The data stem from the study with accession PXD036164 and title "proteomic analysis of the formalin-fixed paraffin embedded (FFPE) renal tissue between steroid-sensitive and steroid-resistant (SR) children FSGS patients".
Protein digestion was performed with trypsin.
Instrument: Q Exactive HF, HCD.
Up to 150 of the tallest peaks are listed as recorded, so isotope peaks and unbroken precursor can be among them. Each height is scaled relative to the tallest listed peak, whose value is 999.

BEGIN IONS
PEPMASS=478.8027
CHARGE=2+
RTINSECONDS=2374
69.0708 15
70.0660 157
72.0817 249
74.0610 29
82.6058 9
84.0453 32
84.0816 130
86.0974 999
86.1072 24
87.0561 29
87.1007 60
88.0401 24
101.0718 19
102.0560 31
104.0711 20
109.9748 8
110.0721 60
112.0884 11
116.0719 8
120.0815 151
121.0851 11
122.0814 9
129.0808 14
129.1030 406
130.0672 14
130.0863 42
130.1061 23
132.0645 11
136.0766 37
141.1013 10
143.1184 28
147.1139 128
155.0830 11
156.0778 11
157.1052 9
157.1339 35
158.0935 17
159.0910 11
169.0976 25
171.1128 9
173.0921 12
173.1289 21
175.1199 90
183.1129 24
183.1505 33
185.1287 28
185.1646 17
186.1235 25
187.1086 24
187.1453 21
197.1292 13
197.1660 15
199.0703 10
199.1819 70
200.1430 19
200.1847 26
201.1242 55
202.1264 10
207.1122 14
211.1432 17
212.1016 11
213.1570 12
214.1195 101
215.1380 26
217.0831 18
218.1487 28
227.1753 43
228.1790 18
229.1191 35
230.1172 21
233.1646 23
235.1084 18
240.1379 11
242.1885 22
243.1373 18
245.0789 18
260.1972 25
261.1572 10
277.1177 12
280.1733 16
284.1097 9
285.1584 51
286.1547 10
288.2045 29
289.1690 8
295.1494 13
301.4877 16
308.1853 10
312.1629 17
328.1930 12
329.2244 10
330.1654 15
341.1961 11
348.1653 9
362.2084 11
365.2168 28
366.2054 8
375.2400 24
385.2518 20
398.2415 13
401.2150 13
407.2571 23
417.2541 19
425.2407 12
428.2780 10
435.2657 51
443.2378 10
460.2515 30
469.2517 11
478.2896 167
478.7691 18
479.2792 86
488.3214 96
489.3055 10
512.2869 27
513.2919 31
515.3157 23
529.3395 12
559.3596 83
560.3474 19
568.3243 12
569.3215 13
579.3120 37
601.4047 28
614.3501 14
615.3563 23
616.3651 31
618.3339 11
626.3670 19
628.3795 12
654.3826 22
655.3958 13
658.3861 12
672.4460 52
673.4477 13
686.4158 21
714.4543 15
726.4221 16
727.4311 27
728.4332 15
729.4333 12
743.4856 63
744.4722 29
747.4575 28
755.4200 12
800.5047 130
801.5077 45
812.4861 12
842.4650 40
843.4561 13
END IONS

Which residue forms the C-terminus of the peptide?
Arginine (R)

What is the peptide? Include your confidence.
[Carbamidomethyl]-VGALASLIR
Certainty: high

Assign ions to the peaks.
175.1199 = y1, 288.2045 = y2, 488.3214 = y4, 559.3596 = y5, 672.4460 = y6, 743.4856 = y7, 800.5047 = y8, 214.1195 = b2, 285.1584 = b3, 398.2415 = b4, 158.0935 = y1-NH3, 129.1030 = a1, 186.1235 = a2, 157.1339 = internal AL-CO, 173.1289 = internal SL-CO, 183.1129 = internal SL-H2O, 185.1287 = internal AL, 199.1819 = internal LI-CO, 201.1242 = internal SL, 227.1753 = internal LI, 72.0817 = imm. V, 86.0974 = imm. L/I, 112.0884 = imm. R-NH3, 87.1007 = imm. L/I iso1, 130.1061 = a1 iso1, 200.1847 = internal LI-CO iso1, 202.1264 = internal SL iso1, 673.4477 = y6 iso1, 801.5077 = y8 iso1

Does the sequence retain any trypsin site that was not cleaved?
Zero missed sites.